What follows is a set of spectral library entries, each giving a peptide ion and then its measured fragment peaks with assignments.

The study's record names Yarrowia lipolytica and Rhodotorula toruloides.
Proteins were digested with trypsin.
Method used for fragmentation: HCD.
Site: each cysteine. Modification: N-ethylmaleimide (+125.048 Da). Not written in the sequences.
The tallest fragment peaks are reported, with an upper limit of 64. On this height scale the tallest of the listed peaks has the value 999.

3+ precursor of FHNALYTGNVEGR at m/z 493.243
110.070 63 H immonium
120.080 210 F immonium
136.075 381 Y immonium
158.091 33 y1-NH3
159.075 24 int. TG
172.070 32 int. GN
175.118 37 y1
221.127 194
226.117 23
232.139 186 y2
249.122 33
257.139 27 a2
259.074 999
268.107 26
273.119 30 int. TGN
278.154 33
285.133 137 b2
299.170 21 int. NAL
343.171 29 y3-H2O
351.140 35
358.171 22 y7-NH3²⁺
359.684 24
361.182 295 y3
399.176 61 b3
401.205 25
424.203 22 b7²⁺
429.714 42
432.542 37
436.229 26 int. HNAL
443.715 33 b8-H2O²⁺
460.250 164 y4
470.216 207 b4
481.564 65
487.241 38 precursor-H2O³⁺
500.736 24 b9-H2O²⁺
538.276 22
541.266 42
555.301 62 a5
557.267 45 y5-NH3
574.293 197 y5
583.297 308 b5
588.258 26
614.289 105 y6-NH3
631.315 380 y6
633.284 31
673.386 46
701.340 27
715.337 88 y7-NH3
718.365 35 a6
729.335 21 b6-NH3
732.362 217 y7
737.385 183
746.359 150 b6
800.407 37
837.391 25
847.398 34
860.389 33
865.380 45
877.413 24 y8-H2O
878.395 21 y8-NH3
886.424 26 b8-H2O
895.422 59 y8
904.429 21 b8
1018.468 46 b9
Confidence: 99%

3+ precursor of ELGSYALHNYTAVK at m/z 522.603
110.071 20 H immonium
117.065 52 int. GS-CO
129.065 23
129.102 35 y1-H2O
130.086 33 y1-NH3
136.075 90 Y immonium
141.065 19
145.060 30 int. GS
147.112 83 y1
197.128 356
207.112 12 int. YA-CO
215.138 209 a2
223.107 25
225.123 170 b2-H2O
235.107 18 int. YA
243.133 27 b2
246.181 37 y2
251.149 13 int. LH
254.150 14
290.113 45 int. GSY-H2O
308.124 23 int. GSY
317.218 22 y3
341.181 30
351.166 59
369.177 47 b4-H2O
379.161 46 int. NYT
393.877 31
416.719 157 y7²⁺
418.266 25 y4
422.887 18 y11³⁺
435.891 94
464.252 12 y8-H2O²⁺
473.261 147 y8²⁺
473.587 13
486.234 23
492.245 13
508.779 346 y9²⁺
510.596 63
514.230 20
530.746 14
581.325 33 y5
581.799 13 y10-NH3²⁺
590.311 473 y10²⁺
624.821 24 y11-H2O²⁺
629.303 24
633.827 176 y11²⁺
644.327 14
653.333 141 y12-H2O²⁺
662.337 999 y12²⁺
686.325 21
695.371 114 y6
718.879 43 y13²⁺
743.346 13
832.430 184 y7
870.444 12
906.412 13
934.439 17
945.513 74 y8
1007.453 13
1016.549 41 y9
1033.505 17
1060.481 23
1078.492 53
1177.558 49
Confidence: 99%

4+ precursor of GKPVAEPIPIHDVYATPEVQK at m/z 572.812
110.071 66 H immonium
120.080 48
129.102 304 y1-H2O
136.075 137 Y immonium
169.133 132 int. PV-CO
178.321 45
183.149 195 int. PI-CO
186.123 213 b2
197.128 97 int. PV
211.144 59 int. PI
227.102 81 int. EP
257.161 47 y2-H2O
258.144 59 y2-NH3
268.165 94 int. PVA
275.172 67 y2
291.665 51 b6²⁺
300.671 414 y5²⁺
340.192 179 b7²⁺
351.194 50 y6²⁺
374.240 122 y3
382.244 44 b4
382.737 129
397.208 171 int. PVAE
453.281 103 b5
454.229 69 int. PEVQ
463.229 79 int. PIHD
493.592 55
494.259 91 int. PVAEP
503.281 65 y4
535.290 53
562.297 124 int. PIHDV
564.309 91 b6-H2O
565.296 52 b6-NH3
566.625 71
582.325 446 b6
600.335 822 y5
607.340 52 int. PVAEPI
627.846 84 b12²⁺
634.818 69 y11-H2O²⁺
643.821 307 y11²⁺
677.379 179 b13²⁺
679.377 162 b7
695.704 63
701.382 145 y6
705.356 57
712.329 74
725.359 70 int. PIHDVY
737.872 44
739.885 227 y13-H2O²⁺
748.890 999 y13²⁺
758.910 201 b14²⁺
772.422 124 y7
792.461 99 b8
794.429 354 b15²⁺
796.398 112
805.433 57 y14²⁺
844.952 112 b16²⁺
853.956 175 y15²⁺
897.447 83
935.484 172 y8
944.993 45 y17-H2O²⁺
997.460 49
1034.547 49 y9
1149.577 99 y10
Confidence: 99%

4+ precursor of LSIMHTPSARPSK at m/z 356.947
110.071 321 H immonium
128.107 59
129.102 55 y1-H2O
130.086 50 y1-NH3
147.112 46 y1
155.117 32
166.061 41
166.097 31
169.133 80
171.112 30
173.128 999 a2
193.108 38
195.087 52
199.004 45
201.123 141 b2
211.119 58 int. HT-CO
217.014 39
217.137 65
239.113 212 int. HT
241.111 53 int. MH-CO
252.079 58
269.106 553 int. MH
278.960 317
296.971 370
308.117 65
321.510 90
327.514 88 y9³⁺
331.197 51 y3
352.144 48 int. MHT-H2O
365.190 93
370.154 151 int. MHT
371.193 100 y10³⁺
371.714 182 y7²⁺
382.191 35 int. IMH
408.889 36 y11³⁺
412.230 55 int. PSAR
417.714 113
422.238 99 y8²⁺
431.897 44
437.899 73 y12³⁺
441.228 35
469.222 30 int. SIMH
473.249 27
481.762 354 y9-H2O²⁺
483.233 71
490.767 113 y9²⁺
517.273 40
547.282 254 y10-H2O²⁺
556.287 100 y10²⁺
558.334 76 y5
583.292 32
592.299 27
596.316 29 b11²⁺
614.326 142
627.356 26 y6-H2O
645.367 244 y6
715.371 49
724.407 56 y7-H2O
725.385 59
742.419 768 y7
799.441 65
825.455 119 y8-H2O
843.465 281 y8
853.450 76
Confidence: 99%

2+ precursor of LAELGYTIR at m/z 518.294
120.080 25
132.076 26
136.075 56 Y immonium
157.132 402 a2
159.091 58
173.092 15 int. AE-CO
175.118 71 y1
185.127 554 b2
193.096 16
197.127 48 int. TI-H2O
201.086 71 int. AE
215.138 88 int. TI
219.078 31
225.122 32
226.081 28
243.108 54
243.133 39
256.091 19
274.102 62
276.133 16
286.174 30 a3
288.202 39 y2
296.163 25 b3-H2O
314.170 392 b3
359.191 43
361.713 22 y6²⁺
369.176 48
371.191 16 int. AELG
387.187 62
389.250 175 y3
399.258 35 a4
405.142 31
408.222 33
417.214 36
421.188 17
425.201 21
426.234 21 y7²⁺
427.254 48 b4
442.231 34
445.209 17
472.221 23
490.233 69
500.217 66
508.286 19
509.287 35 precursor-H2O²⁺
536.213 45
546.255 18
552.313 148 y4
574.329 33
607.250 66
609.334 999 y5
621.371 31
622.373 57
687.414 15
688.416 23
720.436 20
721.444 62
722.419 609 y6
791.474 31
792.478 113
793.328 70
833.454 66 y7-H2O
851.461 902 y7
922.497 441 y8
Confidence: 99%

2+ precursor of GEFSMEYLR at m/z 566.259
120.071 14
120.080 568 F immonium
120.091 13
124.038 28
136.075 15 Y immonium
141.055 11
141.065 129
159.062 18
159.076 263 a2
159.091 16
170.044 10
175.118 95 y1
178.326 24
187.070 297 b2
191.083 12
207.112 97 int. FS-CO
217.096 12 int. FS-H2O
235.107 133 int. FS
248.162 13
271.176 18 y2-NH3
288.202 46 y2
289.118 27
316.125 14 b3-H2O
334.139 62 b3
348.135 16
356.179 27 y5²⁺
372.153 14
376.152 11
390.366 12
403.160 33 b4-H2O
421.171 37 b4
427.185 12
441.175 13
451.265 179 y3
459.187 12
464.223 57 y7-H2O²⁺
473.227 139 y7²⁺
476.212 14
548.246 17
557.255 92 precursor-H2O²⁺
562.304 15
580.308 338 y4
711.204 20
711.347 551 y5
711.459 13
780.368 49 y6-H2O
798.379 999 y6
798.554 19
808.364 34
906.466 21
927.439 34 y7-H2O
945.446 688 y7
945.610 15
Confidence: 99%